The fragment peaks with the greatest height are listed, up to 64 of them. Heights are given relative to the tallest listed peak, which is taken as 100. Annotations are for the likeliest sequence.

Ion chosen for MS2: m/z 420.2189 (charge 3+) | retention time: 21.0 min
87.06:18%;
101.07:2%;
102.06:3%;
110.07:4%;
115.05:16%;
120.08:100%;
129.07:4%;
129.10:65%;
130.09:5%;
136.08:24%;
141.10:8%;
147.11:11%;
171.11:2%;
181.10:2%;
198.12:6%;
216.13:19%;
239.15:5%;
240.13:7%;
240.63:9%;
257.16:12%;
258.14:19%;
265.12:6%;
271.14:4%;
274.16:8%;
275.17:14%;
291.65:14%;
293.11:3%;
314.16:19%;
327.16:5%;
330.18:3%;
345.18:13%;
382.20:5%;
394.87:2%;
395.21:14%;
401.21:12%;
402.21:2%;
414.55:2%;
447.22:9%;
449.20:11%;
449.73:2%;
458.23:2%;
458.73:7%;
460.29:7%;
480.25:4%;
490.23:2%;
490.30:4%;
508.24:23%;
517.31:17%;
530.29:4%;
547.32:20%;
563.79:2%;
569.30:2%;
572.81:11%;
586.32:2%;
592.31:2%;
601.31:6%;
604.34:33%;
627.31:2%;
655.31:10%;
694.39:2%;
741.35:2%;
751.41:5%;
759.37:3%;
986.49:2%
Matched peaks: 147.11 (y1 +K), 275.17 (y2 +Q), 517.31 (y3 +K[+114.0429]), 604.34 (y4 +S), 751.41 (y5 +F), 216.13 (b2 +SK), 345.18 (b3 +E), 508.24 (b4 +Y), 655.31 (b5 +F), 129.10 (y1-H2O), 130.09 (y1-NH3), 257.16 (y2-H2O), 258.14 (y2-NH3), 198.12 (b2-H2O), 327.16 (b3-H2O), 490.23 (b4-H2O), 480.25 (a4), 627.31 (a5), 414.55 (p-NH3+++), 265.12 (int(EY-CO)), 293.11 (int(EY)), 330.18 (int(SK[+114.0429])), 458.23 (int(SK[+114.0429]Q)), 101.07 (imm(Q)), 102.06 (imm(E)), 120.08 (imm(F)), 136.08 (imm(Y))
Possible identities: {"SKEYFSK[+114.0429]QK": 0.99}
Modified residues: a diglycine remnant of ubiquitin on K7; Molecular formula: C56H87N15O18; Error: -0.4 ppm; Explained intensity: 62%; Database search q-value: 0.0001; Source protein: Peroxiredoxin-1 (Prdx1, P35700); Precursor neutral mass: 1257.635 Da; Residues whose order the peaks leave open: S1-K2

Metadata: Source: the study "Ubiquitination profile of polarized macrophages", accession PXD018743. Sample: Mus musculus. Experimental condition: material: macrophages; treatment: lipopolysaccharide; extract: K-ε-GG ubiquitin remnant peptide enrichment. The proteins had been digested by trypsin. Mass spectrometer: Q Exactive. Fragmentation method: HCD.